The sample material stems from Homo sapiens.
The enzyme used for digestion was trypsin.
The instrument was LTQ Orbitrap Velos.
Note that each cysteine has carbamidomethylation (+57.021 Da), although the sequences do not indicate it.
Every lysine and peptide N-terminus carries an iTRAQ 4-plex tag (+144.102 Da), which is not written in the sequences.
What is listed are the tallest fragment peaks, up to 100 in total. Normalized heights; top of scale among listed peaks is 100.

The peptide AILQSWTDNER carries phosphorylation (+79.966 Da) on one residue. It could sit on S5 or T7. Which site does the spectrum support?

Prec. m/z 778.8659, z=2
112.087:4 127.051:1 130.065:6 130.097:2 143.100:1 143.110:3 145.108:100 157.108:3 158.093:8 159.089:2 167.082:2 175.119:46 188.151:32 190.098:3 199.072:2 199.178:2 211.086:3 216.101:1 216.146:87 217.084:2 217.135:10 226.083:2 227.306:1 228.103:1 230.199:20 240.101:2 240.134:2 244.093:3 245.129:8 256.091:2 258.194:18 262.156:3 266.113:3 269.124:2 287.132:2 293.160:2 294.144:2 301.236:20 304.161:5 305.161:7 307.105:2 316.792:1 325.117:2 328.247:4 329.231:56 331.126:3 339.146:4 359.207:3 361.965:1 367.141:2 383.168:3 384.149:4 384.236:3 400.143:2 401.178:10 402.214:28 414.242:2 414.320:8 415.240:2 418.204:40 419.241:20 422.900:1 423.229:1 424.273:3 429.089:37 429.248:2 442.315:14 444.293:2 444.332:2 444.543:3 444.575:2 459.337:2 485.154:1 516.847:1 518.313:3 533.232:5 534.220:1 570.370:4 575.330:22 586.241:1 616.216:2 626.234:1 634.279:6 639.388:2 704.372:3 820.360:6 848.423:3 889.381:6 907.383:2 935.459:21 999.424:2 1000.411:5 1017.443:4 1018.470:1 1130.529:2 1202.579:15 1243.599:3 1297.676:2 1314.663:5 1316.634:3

The residue carrying it is S5: AILQS[+79.9663]WTDNER. There is a fit between y5 at 634.279 and y6 at 820.360 and S5, and none between y5 at 634.279 and y6 at 820.360 and T7.

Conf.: near certain, 99%
What each peak is:
y1	175.12
y2	304.16
y3	418.20
y4	533.23
y5	634.28
y6	820.36
b1	216.15
b2	329.23
b3	442.32
b4	570.37
y1-18	157.11
y1-17	158.09
y2-17	287.13
y3-17	401.18
y7-98	889.38
y8-98	1017.44
y9-98	1130.53
y10-98	1243.60
a1	188.15
a2	301.24
a3	414.32
internal TD-18	199.07
internal NE-28	216.10
internal TD	217.08
internal NE-18	226.08
internal NE	244.09
internal TDN	331.13
immonium R-17	112.09
immonium W	159.09
cleaved tag	145.11